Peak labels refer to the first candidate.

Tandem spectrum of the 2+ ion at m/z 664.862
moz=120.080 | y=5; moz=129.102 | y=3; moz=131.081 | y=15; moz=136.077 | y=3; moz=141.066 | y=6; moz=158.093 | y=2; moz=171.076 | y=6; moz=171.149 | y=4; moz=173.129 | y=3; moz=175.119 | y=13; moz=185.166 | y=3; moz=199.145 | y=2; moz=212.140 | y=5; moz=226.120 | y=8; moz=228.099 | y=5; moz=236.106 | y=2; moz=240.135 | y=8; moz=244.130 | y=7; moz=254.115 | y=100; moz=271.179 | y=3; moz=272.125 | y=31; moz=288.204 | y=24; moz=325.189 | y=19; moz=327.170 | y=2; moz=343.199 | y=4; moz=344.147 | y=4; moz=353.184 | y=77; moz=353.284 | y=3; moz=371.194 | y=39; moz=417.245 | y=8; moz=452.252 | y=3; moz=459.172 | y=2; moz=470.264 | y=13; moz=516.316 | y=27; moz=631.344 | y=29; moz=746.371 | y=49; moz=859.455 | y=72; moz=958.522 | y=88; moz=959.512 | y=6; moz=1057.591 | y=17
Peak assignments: 158.093 y1-NH3, 171.076 b2, 171.149 int VV-CO, 175.119 y1, 199.145 int VV, 244.130 a3, 254.115 b3-H2O, 271.179 y2-NH3, 272.125 b3, 288.204 y2, 343.199 a4, 344.147 int LDD, 353.184 b4-H2O, 371.194 b4, 417.245 y3, 452.252 b5-H2O, 459.172 int DDVE, 470.264 b5, 516.316 y4, 631.344 y5, 746.371 y6, 859.455 y7, 958.522 y8, 1057.591 y9
Assignment: [Acetyl]-AGTVVLDDVELR
Confidence: 99%
Lower-ranked matches: none
Modifications: acetylation on the N-terminus
Elemental formula: C57H97N15O21
Bond coverage: 10 of 11
Organism: Mus musculus
Neutral mass: 1327.709 Da

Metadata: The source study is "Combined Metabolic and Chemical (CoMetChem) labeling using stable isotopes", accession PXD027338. The sample is from Mus musculus. Histones acid-extracted (0.2 M HCl) from nuclei, chemically acetylated with 13C4,D6-acetic anhydride in sodium borate, trypsin digested; nano-RP-LC-MS/MS on Orbitrap (Q Exactive Plus/Fusion Lumos), DDA with inclusion list for isobaric isotopologues. Recorded for this sample: strain: RAW 264.7; material: histones from macrophage cell nuclei; extract: acid extraction, chemical acetylation with 13C4,D6-acetic anhydride, tryptic digest; method: nano-LC-MS/MS, Orbitrap, DDA with inclusion list. Proteins were digested with trypsin. Precursor fragmentation: HCD.